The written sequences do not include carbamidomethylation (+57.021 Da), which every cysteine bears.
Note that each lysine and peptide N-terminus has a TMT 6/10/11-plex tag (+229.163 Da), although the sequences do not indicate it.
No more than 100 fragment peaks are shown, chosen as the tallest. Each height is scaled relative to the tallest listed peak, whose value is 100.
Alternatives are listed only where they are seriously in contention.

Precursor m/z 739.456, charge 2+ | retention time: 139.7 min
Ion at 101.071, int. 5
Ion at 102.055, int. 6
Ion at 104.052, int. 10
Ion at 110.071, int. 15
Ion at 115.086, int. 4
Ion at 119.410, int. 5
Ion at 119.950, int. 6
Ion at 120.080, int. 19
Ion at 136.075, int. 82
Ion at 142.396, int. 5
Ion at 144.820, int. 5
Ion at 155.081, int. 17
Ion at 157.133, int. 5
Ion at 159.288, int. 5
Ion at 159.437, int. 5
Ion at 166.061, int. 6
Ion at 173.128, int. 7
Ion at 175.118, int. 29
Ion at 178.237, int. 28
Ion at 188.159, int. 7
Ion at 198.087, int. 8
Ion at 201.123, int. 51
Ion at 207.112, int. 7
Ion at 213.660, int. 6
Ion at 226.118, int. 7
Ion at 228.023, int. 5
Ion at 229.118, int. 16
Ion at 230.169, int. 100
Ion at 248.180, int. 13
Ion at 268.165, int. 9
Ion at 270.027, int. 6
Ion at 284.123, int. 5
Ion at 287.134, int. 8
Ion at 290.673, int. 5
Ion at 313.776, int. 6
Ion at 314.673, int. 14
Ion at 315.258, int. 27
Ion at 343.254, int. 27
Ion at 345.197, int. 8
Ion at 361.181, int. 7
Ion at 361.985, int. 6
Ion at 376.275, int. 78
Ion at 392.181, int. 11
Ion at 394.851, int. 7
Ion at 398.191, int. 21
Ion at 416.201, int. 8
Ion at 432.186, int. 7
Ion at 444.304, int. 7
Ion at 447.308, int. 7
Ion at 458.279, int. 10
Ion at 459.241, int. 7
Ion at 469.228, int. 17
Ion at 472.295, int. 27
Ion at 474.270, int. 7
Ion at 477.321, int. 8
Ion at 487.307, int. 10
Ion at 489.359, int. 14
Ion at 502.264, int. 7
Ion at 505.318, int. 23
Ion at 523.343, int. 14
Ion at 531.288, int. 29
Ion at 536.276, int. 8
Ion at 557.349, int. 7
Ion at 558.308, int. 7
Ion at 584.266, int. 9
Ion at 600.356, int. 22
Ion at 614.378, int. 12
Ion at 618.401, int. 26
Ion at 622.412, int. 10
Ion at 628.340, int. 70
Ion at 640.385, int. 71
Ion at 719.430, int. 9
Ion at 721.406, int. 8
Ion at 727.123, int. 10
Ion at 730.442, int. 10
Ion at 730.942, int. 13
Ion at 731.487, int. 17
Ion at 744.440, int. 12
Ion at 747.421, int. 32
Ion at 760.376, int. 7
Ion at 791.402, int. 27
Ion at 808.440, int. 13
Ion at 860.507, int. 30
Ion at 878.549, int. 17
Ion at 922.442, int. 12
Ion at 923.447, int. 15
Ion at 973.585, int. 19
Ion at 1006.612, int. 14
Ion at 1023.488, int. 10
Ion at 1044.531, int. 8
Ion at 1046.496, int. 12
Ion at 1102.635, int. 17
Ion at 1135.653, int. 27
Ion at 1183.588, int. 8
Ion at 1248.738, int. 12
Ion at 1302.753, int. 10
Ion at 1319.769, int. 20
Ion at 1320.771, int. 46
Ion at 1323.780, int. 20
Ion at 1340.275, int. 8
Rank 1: IEQFLLEK (confidence 99%)
Chemical formula: C64[13C]8H118N12[15N]2O18
Share of listed intensity explained: 36%
Bond coverage: 7 of 7
Organism: Felis catus
Neutral mass: 1476.897 Da
Annotated peaks: y1 +K = 376.28 | y2 +E = 505.32 | y3 +L = 618.40 | y4 +L = 731.49 | y5 +F = 878.55 | y6 +Q = 1006.61 | y7 +E = 1135.65 | b1 +I = 343.25 | b2 +E = 472.30 | b3 +Q = 600.36 | b4 +F = 747.42 | b5 +L = 860.51 | b6 +L = 973.59 | b7 +E = 1102.64 | y2-H2O = 487.31 | a1 = 315.26 | a2 = 444.30 | a4 = 719.43 | precursor-H2O^2+ = 730.44 | precursor-NH3^2+ = 730.94 | imm Q = 101.07 | imm E = 102.06 | imm F = 120.08 | tag ion = 230.17

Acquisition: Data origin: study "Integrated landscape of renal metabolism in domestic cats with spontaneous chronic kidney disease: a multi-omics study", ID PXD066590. In terms of species, the sample is from Felis catus. The sample: material: kidney cortex. Digestion was done with trypsin. For these measurements the instrument was Orbitrap Fusion Lumos.